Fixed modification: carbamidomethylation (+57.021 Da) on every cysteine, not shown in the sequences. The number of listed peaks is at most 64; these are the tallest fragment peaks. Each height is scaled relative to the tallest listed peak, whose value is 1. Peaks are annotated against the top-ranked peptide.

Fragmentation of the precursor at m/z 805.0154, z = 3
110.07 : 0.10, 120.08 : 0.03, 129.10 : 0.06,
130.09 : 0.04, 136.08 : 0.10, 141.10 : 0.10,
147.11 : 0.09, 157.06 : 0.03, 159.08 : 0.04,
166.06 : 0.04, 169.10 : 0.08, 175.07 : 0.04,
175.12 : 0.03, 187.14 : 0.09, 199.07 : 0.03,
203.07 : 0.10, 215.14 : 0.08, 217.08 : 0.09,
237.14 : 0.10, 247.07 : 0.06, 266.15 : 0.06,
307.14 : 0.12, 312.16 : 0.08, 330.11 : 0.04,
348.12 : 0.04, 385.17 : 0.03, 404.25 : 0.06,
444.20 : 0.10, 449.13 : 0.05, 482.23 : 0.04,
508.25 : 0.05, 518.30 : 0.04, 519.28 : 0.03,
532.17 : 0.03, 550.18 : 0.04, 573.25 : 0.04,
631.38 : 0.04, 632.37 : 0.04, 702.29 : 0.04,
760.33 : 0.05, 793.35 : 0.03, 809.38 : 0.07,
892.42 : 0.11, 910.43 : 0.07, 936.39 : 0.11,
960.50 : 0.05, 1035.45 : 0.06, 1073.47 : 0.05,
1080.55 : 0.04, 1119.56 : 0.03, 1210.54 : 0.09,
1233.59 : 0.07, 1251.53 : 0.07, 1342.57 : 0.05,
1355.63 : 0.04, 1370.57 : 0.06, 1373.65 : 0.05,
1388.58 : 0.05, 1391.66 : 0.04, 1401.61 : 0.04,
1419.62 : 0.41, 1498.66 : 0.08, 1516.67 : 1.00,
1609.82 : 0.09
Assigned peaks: y1 +K 147.11 | y2 +C 307.14 | y3 +H 444.20 | y4 +E 573.25 | y5 +E 702.29 | y7 +SF 936.39 | y8 +V 1035.45 | y10 +SE 1251.53 | y12 +PA 1419.62 | y13 +P 1516.67 | b2 +SD 203.07 | b4 +MD 449.13 | b5 +T 550.18 | y1-18 129.10 | y1-17 130.09 | y12-18 1401.61 | y13-18 1498.66 | b5-18 532.17 | a2 175.07 | int. AP-28 141.10 | int. AS 159.08 | int. AP 169.10 | int. TL-28 187.14 | int. DT-18 199.07 | int. TL 215.14 | int. DT 217.08 | int. DM 247.07 | int. APP 266.15 | int. MDT-18 330.11 | int. MDT 348.12 | int. PASE 385.17 | int. PPASE 482.23 | Imm-H 110.07 | Imm-F 120.08 | Imm-Y 136.08
Putative peptide: SDMDTLYAPPASEVSFEEHCK
How sure: confident, 99%
Modifications: only the fixed ones
Chemical formula: C103H153N25O38S2
Intensity explained: 69%
Cleavages seen: 13 of 20
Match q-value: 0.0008

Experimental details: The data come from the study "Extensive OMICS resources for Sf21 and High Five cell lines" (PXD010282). The study's record names Spodoptera frugiperda and Trichoplusia ni. The sample: strain: Sf21; material: cells; extract: tryptic peptides, high pH reversed-phase prefractionated; method: MaxQuant Andromeda peak list, HCD FTMS. The sample was digested using trypsin. Peaks come from MaxQuant's processed lists, in which most multiply charged fragments are given as 1+.